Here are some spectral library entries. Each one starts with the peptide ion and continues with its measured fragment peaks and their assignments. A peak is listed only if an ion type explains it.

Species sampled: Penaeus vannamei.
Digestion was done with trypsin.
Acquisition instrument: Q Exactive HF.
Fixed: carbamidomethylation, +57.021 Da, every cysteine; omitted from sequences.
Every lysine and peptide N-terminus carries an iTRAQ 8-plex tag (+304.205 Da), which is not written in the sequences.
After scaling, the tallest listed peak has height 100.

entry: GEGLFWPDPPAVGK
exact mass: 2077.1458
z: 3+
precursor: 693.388
Ion m/z	INTENSITY	Ion
102.055	7	E immonium
157.097	15	VG internal
159.091	64	W immonium
169.097	16	PA internal
185.091	13	PD-CO internal
213.087	19	PD internal
266.149	8	PPA internal
365.217	9	PPAV internal
388.246	17	y5++
436.777	100	y6++
451.314	45	y1+
491.273	8	b2+
508.337	28	y2+
548.292	16	b3+
607.407	19	y3+
633.388	11	a4+
661.379	34	b4+
678.442	14	y4+
775.498	23	y5+
780.453	12	a5+
808.448	50	b5+
872.548	29	y6+
966.525	7	a6+
994.536	15	b6+
1206.595	14	b8+
1207.601	18	b8+ M+1
Confidence: 99%

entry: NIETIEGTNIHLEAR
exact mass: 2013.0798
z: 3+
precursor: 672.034
Ion m/z	INTENSITY	Ion
102.055	40	E immonium
110.071	47	H immonium
175.119	27	y1+
187.144	18	TI-CO internal
200.139	15	NI-CO internal
215.139	13	TI internal
216.098	6	TN internal
228.133	6	NI internal
243.135	13	IE internal
246.156	70	y2+
251.149	16	IH internal
305.210	8	tag ion
313.174	44	y5++
369.715	7	y6++
375.198	24	y3+
419.253	100	b1+
426.737	8	y7++
488.282	53	y4+
504.343	20	a2+
505.771	8	y9++
532.338	63	b2+
608.315	8	y5-NH3+
625.341	90	y5+
661.380	76	b3+
666.030	8	p-H2O+++
666.363	12	p-NH3+++
738.426	28	y6+
744.416	61	b4-H2O+
762.427	79	b4+
852.466	30	y7+
857.509	11	b5-H2O+
875.512	31	b5+
953.518	17	y8+
993.514	12	y9-NH3+
1004.552	21	b6+
1010.538	68	y9+
1061.573	11	b7+
1121.572	10	y10-H2O+
1122.562	14	y10-NH3+
1139.578	67	y10+
1252.666	12	y11+
1276.675	12	b9+
Confidence: 99%